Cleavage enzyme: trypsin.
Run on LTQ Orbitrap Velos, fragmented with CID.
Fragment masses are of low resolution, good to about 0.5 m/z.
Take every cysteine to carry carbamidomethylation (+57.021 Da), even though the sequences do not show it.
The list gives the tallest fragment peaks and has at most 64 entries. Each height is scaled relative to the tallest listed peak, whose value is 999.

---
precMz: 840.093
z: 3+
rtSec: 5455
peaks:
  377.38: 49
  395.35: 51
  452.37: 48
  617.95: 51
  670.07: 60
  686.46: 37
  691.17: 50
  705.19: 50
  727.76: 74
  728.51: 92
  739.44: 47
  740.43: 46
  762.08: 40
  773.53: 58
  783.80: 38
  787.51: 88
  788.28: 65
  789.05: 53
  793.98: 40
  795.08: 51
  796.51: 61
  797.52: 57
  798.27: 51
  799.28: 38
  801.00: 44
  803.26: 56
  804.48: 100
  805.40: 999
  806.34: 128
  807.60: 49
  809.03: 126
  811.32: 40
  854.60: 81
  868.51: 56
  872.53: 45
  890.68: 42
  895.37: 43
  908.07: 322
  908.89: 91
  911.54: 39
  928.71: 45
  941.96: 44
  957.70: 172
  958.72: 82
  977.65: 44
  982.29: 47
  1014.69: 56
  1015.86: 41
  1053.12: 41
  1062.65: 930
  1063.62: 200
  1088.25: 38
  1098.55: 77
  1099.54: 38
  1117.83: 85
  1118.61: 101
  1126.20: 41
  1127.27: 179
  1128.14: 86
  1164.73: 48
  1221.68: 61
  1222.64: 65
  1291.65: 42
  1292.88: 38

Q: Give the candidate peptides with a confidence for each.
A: EK(+8.01)EPIVGSTDYGK(+8.01)DEDSAEALLK(+8.01)
Match probability: 99%

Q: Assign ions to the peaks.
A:
y4	452.37
y7	739.44
y8	854.60
y10	1098.55
y11^2+	617.95
y12	1291.65
y17^2+	908.07
y18^2+	957.70
y20^2+	1062.65
y21^2+	1127.27
b3	395.35
b21^2+	1126.20
b6-18	686.46
y10 iso1	1099.54

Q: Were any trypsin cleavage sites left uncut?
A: Zero.

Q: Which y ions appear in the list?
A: y4, y7, y8, y10, y11, y12, y17, y18, y20 and y21.

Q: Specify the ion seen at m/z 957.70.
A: The ion observed at m/z 957.70 is y18^2+. It represents the last 18 residues (VGSTDYGKDEDSAEALLK), charge 2+.